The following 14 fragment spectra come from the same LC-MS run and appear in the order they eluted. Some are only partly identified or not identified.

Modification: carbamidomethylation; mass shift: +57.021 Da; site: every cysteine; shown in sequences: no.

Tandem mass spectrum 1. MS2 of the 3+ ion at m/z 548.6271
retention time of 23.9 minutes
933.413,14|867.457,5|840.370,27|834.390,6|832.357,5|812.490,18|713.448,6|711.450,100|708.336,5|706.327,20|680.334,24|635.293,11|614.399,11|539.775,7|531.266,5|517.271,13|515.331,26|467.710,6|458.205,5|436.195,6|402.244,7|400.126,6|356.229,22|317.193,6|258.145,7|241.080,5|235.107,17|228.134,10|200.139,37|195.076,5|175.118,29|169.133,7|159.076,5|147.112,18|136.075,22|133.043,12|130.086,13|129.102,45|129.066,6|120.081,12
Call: GRKGDCSATPVQLVR, probability 90%
Cleavages seen: 5 of 14 | Species: Nasonia vitripennis | Precursor neutral mass: 1642.859 Da
Ion assignments:
* 711.45 = y6
* 175.12 = y1
* 515.33 = y4
* 356.23 = y6 2+
* 812.49 = y7
* 933.41 = b9
* 133.04 = imm C(cam)
* 614.40 = y5
* 458.21 = b9-H2O 2+
* 832.36 = b8

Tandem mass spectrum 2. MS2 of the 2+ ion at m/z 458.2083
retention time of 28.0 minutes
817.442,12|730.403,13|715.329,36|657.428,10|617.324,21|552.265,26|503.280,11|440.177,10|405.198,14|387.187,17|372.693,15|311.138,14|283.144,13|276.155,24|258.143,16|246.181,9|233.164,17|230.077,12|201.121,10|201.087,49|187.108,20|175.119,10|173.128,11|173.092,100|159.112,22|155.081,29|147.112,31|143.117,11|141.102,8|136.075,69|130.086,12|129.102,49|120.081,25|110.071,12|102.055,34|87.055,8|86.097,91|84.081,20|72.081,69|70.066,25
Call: AEYFEEK, probability 99%
Cleavages seen: 5 of 6 | Precursor neutral mass: 914.402 Da
Ion assignments:
* 173.09 = a2
* 136.08 = imm Y
* 201.09 = b2
* 129.10 = y1-H2O
* 715.33 = y5
* 102.06 = imm E
* 147.11 = y1
* 552.27 = y4
* 120.08 = imm F
* 276.16 = y2
* 84.08 = imm K-NH3
* 387.19 = y3-H2O
* 258.14 = y2-H2O
* 405.20 = y3
* 311.14 = internal YF
* 283.14 = internal YF-CO
* 130.09 = y1-NH3
Apparently also in the isolation window: VSLNGAEVK/2 at m/z 458.76, with b2 187.11, y2 246.18, y5 503.28, y6 617.32, y7 730.40, y8 817.44

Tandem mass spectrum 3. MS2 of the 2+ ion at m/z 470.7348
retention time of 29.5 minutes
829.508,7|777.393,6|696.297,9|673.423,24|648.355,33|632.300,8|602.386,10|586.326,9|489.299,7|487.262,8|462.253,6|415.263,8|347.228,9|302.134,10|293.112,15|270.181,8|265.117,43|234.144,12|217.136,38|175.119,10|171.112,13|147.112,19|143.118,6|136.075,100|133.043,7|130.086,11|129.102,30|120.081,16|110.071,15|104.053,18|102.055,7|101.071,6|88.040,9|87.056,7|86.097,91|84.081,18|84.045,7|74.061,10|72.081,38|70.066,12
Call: YESVDLSK, probability 99%
Cleavages seen: 6 of 7 | Species: Nasonia vitripennis | Precursor neutral mass: 939.455 Da
Ion assignments:
* 136.08 = imm Y
* 86.10 = imm L/I
* 265.12 = a2
* 72.08 = imm V
* 648.36 = y6
* 129.10 = y1-H2O
* 147.11 = y1
* 84.08 = imm K-NH3
* 293.11 = b2
* 234.14 = y2
* 130.09 = y1-NH3
* 302.13 = internal SVD
* 347.23 = y3
* 88.04 = imm D
* 102.06 = imm E
* 84.05 = imm E-H2O
* 462.25 = y4
* 777.39 = y7

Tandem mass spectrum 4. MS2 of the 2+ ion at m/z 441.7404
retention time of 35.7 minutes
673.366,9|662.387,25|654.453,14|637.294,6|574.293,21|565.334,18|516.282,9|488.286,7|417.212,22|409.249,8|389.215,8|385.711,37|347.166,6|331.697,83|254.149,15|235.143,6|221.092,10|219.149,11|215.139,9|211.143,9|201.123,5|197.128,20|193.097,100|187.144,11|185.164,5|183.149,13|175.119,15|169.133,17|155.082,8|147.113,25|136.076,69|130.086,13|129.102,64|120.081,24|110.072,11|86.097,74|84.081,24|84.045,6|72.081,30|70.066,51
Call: GYPGVYVK, probability 99%
Cleavages seen: 4 of 7 | Species: Nasonia vitripennis | Precursor neutral mass: 881.466 Da
Ion assignments:
* 193.10 = a2
* 331.70 = y6 2+
* 136.08 = imm Y
* 129.10 = y1-H2O
* 70.07 = imm P
* 72.08 = imm V
* 662.39 = y6
* 147.11 = y1
* 84.08 = imm K-NH3
* 417.21 = internal YPGV
* 565.33 = y5
* 254.15 = internal PGV
* 130.09 = y1-NH3
* 221.09 = b2
* 516.28 = internal PGVYV
* 155.08 = internal PG
* 637.29 = b6

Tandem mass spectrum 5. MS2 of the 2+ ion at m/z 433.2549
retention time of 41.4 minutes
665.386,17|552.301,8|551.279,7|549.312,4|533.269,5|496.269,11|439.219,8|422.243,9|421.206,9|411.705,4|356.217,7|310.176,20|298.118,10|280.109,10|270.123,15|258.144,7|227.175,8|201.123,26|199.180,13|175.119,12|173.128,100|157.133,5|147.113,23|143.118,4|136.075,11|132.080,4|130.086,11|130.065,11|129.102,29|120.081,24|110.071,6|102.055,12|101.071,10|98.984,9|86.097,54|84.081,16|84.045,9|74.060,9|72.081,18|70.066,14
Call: TVLIEYK, probability 99%
Cleavages seen: 5 of 6 | Species: Nasonia vitripennis | Precursor neutral mass: 864.495 Da
Ion assignments:
* 173.13 = a2
* 86.10 = imm L/I
* 129.10 = y1-H2O
* 201.12 = b2
* 147.11 = y1
* 310.18 = y2
* 72.08 = imm V
* 665.39 = y5
* 84.08 = imm K-NH3
* 199.18 = internal LI-CO
* 102.06 = imm E
* 130.09 = y1-NH3
* 136.08 = imm Y
* 84.05 = imm E-H2O
* 74.06 = a1
* 421.21 = y3-H2O
* 552.30 = y4
* 227.18 = internal LI
* 439.22 = y3
* 356.22 = internal LIE

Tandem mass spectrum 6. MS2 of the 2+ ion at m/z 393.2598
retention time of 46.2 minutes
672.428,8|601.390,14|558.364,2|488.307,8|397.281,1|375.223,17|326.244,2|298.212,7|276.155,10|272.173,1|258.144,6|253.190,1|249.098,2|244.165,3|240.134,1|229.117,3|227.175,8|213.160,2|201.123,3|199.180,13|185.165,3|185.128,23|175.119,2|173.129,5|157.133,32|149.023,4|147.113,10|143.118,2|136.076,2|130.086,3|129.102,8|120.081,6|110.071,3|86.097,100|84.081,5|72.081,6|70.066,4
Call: LALIVEK, probability 50% / IAIIVEK, probability 50%
The sequence fits with Ile and with Leu.
Precursor neutral mass: 784.505 Da
Ion assignments (best match):
* 86.10 = imm L/I
* 157.13 = a2
* 185.13 = b2
* 375.22 = y3
* 601.39 = y5
* 199.18 = internal LI-CO
* 276.16 = y2
* 147.11 = y1
* 227.18 = internal LI
* 129.10 = y1-H2O
* 488.31 = y4
* 672.43 = y6
* 298.21 = b3
* 72.08 = imm V
* 258.14 = y2-H2O
* 84.08 = imm K-NH3
* 185.17 = internal IV-CO
* 130.09 = y1-NH3
* 201.12 = internal VE-CO
* 229.12 = internal VE
* 213.16 = internal IV
* 326.24 = internal LIV
* 397.28 = internal ALIV

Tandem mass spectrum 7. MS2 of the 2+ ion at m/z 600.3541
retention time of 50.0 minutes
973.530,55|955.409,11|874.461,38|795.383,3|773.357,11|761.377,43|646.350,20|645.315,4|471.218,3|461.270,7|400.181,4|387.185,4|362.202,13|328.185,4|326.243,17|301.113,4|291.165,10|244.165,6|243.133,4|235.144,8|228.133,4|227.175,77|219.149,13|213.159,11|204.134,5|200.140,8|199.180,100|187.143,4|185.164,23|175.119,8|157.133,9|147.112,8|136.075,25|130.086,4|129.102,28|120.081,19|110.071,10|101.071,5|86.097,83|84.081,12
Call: LIVIDGQVASGK, probability 99%
Cleavages seen: 9 of 11 | Species: Nasonia vitripennis | Precursor neutral mass: 1198.694 Da
Ion assignments:
* 199.18 = a2
* 86.10 = imm L/I
* 227.18 = b2
* 973.53 = y10
* 761.38 = y8
* 874.46 = y9
* 129.10 = y1-H2O
* 185.16 = internal IV-CO
* 646.35 = y7
* 326.24 = b3
* 362.20 = y4
* 84.08 = imm K-NH3
* 213.16 = internal IV
* 291.17 = y3
* 200.14 = internal QV-CO
* 147.11 = y1
* 461.27 = y5
* 101.07 = imm Q
* 204.13 = y2
* 130.09 = y1-NH3
* 301.11 = internal DGQ
* 228.13 = internal QV
* 328.19 = internal VID
* 400.18 = internal DGQV

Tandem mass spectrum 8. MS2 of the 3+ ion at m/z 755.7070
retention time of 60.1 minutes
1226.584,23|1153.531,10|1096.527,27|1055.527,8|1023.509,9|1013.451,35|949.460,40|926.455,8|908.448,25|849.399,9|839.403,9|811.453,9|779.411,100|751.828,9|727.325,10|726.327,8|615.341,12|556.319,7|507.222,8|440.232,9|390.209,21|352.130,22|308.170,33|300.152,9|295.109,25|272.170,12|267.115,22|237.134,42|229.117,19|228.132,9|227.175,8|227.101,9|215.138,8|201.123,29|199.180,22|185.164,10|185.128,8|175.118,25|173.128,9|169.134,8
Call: VHAPEFTSGLGNFEPEIQHR, probability 99%
Cleavages seen: 10 of 19 | Species: Nasonia vitripennis | Precursor neutral mass: 2264.099 Da
Ion assignments:
* 779.41 = y6
* 237.13 = b2
* 308.17 = b3
* 1096.53 = b11
* 908.45 = y7
* 175.12 = y1
* 1226.58 = y10
* 390.21 = y6 2+
* 440.23 = y3
* 227.10 = internal PE
* 228.13 = internal GLG
* 926.46 = b9
* 1055.53 = y8

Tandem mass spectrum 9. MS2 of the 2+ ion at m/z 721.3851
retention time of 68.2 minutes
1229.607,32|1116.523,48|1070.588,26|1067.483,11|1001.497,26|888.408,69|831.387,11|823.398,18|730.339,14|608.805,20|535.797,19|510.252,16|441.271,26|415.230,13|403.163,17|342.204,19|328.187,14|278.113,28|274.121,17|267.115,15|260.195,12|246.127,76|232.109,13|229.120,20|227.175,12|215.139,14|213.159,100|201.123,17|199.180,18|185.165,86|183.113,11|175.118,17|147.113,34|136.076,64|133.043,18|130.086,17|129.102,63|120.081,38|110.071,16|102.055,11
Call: VLIDIGTGYYAEK, probability 99%
Cleavages seen: 8 of 12 | Species: Nasonia vitripennis | Precursor neutral mass: 1440.756 Da
Ion assignments:
* 213.16 = b2
* 185.17 = a2
* 888.41 = y8
* 136.08 = imm Y
* 129.10 = y1-H2O
* 1116.52 = y10
* 147.11 = y1
* 1229.61 = y11
* 441.27 = b4
* 1001.50 = y9
* 229.12 = internal ID
* 342.20 = internal LID
* 199.18 = internal LI-CO
* 201.12 = internal ID-CO
* 130.09 = y1-NH3
* 510.25 = y4
* 730.34 = y6
* 227.18 = internal LI
* 102.06 = imm E
* 831.39 = y7

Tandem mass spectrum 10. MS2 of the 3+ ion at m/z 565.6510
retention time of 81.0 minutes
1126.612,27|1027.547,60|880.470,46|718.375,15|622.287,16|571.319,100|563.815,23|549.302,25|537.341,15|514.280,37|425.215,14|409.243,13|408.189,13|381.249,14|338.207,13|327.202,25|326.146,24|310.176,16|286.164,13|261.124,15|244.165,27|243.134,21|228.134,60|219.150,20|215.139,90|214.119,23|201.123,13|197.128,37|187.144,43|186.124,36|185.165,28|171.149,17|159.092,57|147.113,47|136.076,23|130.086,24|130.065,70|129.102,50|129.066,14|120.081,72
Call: EILNVVFDDIKVYK, probability 99%
Cleavages seen: 8 of 13 | Precursor neutral mass: 1693.931 Da
Ion assignments:
* 215.14 = a2
* 120.08 = imm F
* 228.13 = internal LN
* 1027.55 = y8
* 129.10 = y1-H2O
* 147.11 = y1
* 880.47 = y7
* 514.28 = y8 2+
* 186.12 = internal NV-CO
* 1126.61 = y9
* 327.20 = internal LNV
* 130.09 = y1-NH3
* 136.08 = imm Y
* 563.82 = y9 2+
* 214.12 = internal NV
* 243.13 = b2
* 310.18 = y2
* 537.34 = y4
* 338.21 = b3-H2O
* 409.24 = y3

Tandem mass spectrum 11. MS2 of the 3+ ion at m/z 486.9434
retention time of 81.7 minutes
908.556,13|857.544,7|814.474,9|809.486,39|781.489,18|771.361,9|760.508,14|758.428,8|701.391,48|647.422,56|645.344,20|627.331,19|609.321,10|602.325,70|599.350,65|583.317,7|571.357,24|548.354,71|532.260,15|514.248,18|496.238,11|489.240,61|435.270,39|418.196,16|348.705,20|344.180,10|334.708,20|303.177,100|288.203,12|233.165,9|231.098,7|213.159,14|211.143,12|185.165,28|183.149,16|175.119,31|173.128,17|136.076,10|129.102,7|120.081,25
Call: TSLTEIIVLADQR, probability 99%
Cleavages seen: 7 of 12 | Precursor neutral mass: 1457.808 Da
Ion assignments:
* 303.18 = y2
* 602.33 = y5
* 489.24 = y4
* 701.39 = y6
* 175.12 = y1
* 645.34 = b6
* 627.33 = b6-H2O
* 514.25 = b5-H2O
* 532.26 = b5
* 344.18 = internal LTE
* 814.47 = y7
* 758.43 = b7
Apparently also in the isolation window: LRESLPLVIFLR/3 at m/z 485.97, with y2 288.20, y3 435.27, y4 548.35, b5 599.35, y5 647.42, y6 760.51, b7 809.49, b8 908.56

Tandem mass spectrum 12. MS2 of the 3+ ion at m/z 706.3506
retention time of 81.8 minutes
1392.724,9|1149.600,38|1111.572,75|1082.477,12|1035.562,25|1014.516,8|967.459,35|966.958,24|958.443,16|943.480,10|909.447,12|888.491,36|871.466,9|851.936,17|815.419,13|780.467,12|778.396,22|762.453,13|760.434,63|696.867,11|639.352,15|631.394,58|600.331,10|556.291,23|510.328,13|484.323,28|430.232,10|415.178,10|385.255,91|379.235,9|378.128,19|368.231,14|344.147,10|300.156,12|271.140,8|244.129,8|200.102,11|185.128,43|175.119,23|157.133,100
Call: ALDDFYDKNFQEFVPLR, probability 99%
Cleavages seen: 14 of 16 | Species: Nasonia vitripennis | Precursor neutral mass: 2116.030 Da
Ion assignments:
* 157.13 = a2
* 385.26 = y3
* 760.43 = y6
* 631.39 = y5
* 185.13 = b2
* 1149.60 = y9
* 888.49 = y7
* 967.46 = y15 2+ 13C
* 484.32 = y4
* 1035.56 = y8
* 966.96 = y15 2+
* 175.12 = y1
* 778.40 = y12 2+
* 378.13 = internal DDF
* 851.94 = y13 2+
* 958.44 = y15-NH3 2+
* 639.35 = y10 2+
* 368.23 = y3-NH3
* 300.16 = b3
* 1082.48 = b9
* 909.45 = y14 2+
* 696.87 = y11 2+
* 415.18 = b4
* 344.15 = internal LDD
* 871.47 = y7-NH3
* 1392.72 = y11
* 244.13 = internal DK

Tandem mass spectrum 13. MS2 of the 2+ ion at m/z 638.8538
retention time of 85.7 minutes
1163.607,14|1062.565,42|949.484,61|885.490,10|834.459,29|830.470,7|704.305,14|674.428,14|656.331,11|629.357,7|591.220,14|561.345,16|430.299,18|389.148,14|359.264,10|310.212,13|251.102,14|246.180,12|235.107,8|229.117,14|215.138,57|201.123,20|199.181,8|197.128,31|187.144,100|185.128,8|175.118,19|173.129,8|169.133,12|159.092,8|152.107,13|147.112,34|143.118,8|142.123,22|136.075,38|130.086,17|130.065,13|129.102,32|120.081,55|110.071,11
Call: LTLDCLMALVK, probability 99%
Cleavages seen: 10 of 10 | Species: Nasonia vitripennis | Precursor neutral mass: 1275.693 Da
Ion assignments:
* 187.14 = a2
* 949.48 = y8
* 215.14 = b2
* 1062.57 = y9
* 147.11 = y1
* 129.10 = y1-H2O
* 197.13 = b2-H2O
* 834.46 = y7
* 201.12 = internal LD-CO
* 430.30 = y4
* 130.09 = y1-NH3
* 561.35 = y5
* 1163.61 = y10
* 229.12 = internal LD
* 674.43 = y6
* 389.15 = internal LDC
* 310.21 = b3-H2O
* 246.18 = y2
* 359.26 = y3
* 185.13 = internal AL

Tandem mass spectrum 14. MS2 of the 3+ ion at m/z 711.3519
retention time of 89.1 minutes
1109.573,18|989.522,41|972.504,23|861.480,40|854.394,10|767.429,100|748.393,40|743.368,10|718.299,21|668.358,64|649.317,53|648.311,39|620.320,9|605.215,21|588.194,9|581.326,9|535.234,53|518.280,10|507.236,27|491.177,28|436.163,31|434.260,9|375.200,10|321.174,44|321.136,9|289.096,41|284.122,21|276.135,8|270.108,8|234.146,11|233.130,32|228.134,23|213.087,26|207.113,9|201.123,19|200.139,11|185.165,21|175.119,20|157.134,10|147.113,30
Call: CGAFVIPDYDNIVSFISSK, probability 99%
Cleavages seen: 12 of 18 | Precursor neutral mass: 2131.034 Da
Ion assignments:
* 767.43 = y7
* 668.36 = y6
* 535.23 = b5
* 321.17 = y3
* 289.10 = b3
* 648.31 = b6
* 436.16 = b4
* 147.11 = y1
* 491.18 = internal PDYD
* 507.24 = a5
* 213.09 = internal PD
* 228.13 = internal NI
* 605.22 = internal PDYDN
* 718.30 = internal PDYDNI
* 201.12 = internal IS
* 1109.57 = y10
* 200.14 = internal NI-CO
* 234.15 = y2
* 375.20 = internal GAFV
* 620.32 = a6
* 434.26 = y4
* 581.33 = y5
* 276.14 = internal GAF

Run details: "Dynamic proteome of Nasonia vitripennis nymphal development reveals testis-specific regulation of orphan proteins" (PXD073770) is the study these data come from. Sample: Nasonia vitripennis. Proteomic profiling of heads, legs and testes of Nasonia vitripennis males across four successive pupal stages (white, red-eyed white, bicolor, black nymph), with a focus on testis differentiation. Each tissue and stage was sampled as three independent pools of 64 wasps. Digestion enzyme: trypsin. The instrument in this experiment was Q Exactive HF.